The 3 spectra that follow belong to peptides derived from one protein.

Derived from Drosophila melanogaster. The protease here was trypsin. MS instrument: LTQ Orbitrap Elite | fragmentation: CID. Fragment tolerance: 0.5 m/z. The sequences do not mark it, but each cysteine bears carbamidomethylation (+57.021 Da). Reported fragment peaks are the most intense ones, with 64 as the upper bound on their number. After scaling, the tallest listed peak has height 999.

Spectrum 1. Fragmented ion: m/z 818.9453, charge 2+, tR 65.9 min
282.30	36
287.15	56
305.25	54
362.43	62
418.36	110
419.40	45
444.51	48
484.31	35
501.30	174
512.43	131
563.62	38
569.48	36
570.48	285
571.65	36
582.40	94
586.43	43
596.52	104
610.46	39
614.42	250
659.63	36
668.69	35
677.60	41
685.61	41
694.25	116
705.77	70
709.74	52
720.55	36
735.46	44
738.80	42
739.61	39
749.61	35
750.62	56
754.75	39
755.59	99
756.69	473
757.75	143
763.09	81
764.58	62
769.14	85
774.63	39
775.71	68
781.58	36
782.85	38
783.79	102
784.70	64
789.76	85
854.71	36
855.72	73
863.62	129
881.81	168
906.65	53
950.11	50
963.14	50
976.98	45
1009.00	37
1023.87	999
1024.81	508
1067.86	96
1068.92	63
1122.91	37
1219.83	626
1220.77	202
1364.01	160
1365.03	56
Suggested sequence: ICGSPVPAVWPNVIK, secure
Identified fragments:
570.48: y5
756.69: y6
855.72: y7
1023.87: y9
512.43: y9++
1122.91: y10
1219.83: y11
1364.01: y13
418.36: b4
614.42: b6
881.81: b9
1067.86: b10
596.52: b6-H2O
764.58: b8-H2O
863.62: b9-H2O
586.43: a6
571.65: y5 M+1
757.75: y6 M+1
1024.81: y9 M+1
1068.92: b10 M+1
1220.77: y11 M+1
1365.03: y13 M+1

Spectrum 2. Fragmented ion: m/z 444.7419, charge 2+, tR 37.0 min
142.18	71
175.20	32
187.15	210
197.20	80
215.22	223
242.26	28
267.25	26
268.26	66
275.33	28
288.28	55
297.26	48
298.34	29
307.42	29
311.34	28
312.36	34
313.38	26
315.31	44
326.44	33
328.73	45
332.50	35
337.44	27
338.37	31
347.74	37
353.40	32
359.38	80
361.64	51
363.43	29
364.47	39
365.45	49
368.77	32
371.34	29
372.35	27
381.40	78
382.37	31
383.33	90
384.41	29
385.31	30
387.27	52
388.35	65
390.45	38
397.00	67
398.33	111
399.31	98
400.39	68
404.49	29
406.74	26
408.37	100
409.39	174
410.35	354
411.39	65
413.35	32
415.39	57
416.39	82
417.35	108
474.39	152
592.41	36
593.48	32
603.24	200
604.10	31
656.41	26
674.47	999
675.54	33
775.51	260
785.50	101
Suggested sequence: ITAEDALR, secure
Identified fragments:
175.20: y1
288.28: y2
359.38: y3
474.39: y4
674.47: y6
775.51: y7
215.22: b2
415.39: b4
656.41: y6-H2O
197.20: b2-H2O
268.26: b3-H2O
187.15: a2
675.54: y6 M+1

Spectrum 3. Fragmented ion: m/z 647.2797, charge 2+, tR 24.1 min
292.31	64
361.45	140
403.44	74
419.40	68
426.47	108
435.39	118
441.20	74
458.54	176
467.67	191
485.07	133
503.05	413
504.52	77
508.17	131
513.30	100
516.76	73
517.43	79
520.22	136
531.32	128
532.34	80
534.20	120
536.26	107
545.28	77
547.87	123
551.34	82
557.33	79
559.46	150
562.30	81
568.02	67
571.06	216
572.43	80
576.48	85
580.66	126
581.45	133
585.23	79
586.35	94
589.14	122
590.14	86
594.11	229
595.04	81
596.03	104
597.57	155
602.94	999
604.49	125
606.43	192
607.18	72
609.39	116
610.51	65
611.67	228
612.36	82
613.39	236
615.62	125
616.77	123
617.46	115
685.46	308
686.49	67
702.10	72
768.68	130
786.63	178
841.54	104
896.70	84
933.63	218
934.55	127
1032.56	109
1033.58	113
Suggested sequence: YQQHGATM(+15.99)VGDA, secure
Identified fragments:
361.45: y4
609.39: y6
292.31: b2
557.33: b4
685.46: b6
786.63: b7
933.63: b8
1032.56: b9
602.94: b11++
403.44: b3-NH3
597.57: b5-NH3
686.49: b6 M+1
934.55: b8 M+1

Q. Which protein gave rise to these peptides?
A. Cyclin-dependent kinase 12 (Cdk12, Q9VP22).

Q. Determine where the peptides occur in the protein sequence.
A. ICGSPVPAVWPNVIK (1029-1043), ITAEDALR (1087-1094), YQQHGATMVGDA (1146-1157).

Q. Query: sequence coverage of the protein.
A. 35 of its 1157 residues (3%).